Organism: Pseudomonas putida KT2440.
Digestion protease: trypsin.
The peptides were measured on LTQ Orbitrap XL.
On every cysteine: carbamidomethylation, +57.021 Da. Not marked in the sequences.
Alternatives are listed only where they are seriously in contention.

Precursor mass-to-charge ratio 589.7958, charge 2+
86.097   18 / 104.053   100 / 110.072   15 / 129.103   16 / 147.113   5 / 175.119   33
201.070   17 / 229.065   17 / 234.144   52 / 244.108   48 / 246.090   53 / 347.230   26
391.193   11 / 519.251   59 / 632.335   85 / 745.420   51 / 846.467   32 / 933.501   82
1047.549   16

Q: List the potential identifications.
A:
  MNSTLIQTDR (0.99)

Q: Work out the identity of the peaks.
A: 86.097: imm. L/I | 104.053: imm. M | 175.119: y1 | 229.065: b2-NH3 | 246.090: b2 | 391.193: y3 | 519.251: y4 | 632.335: y5 | 745.420: y6 | 846.467: y7 | 933.501: y8 | 1047.549: y9

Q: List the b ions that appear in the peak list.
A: b2.

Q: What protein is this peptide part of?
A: NADH-quinone oxidoreductase subunit E (nuoE, Q88FH4), residues 1 to 10.

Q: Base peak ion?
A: m/z: 104.053 | Ion: imm. M | Description: the immonium ion of methionine

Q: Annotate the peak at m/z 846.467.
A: The signal at m/z 846.467 corresponds to y7, namely the last 7 residues (TLIQTDR), charge 1+.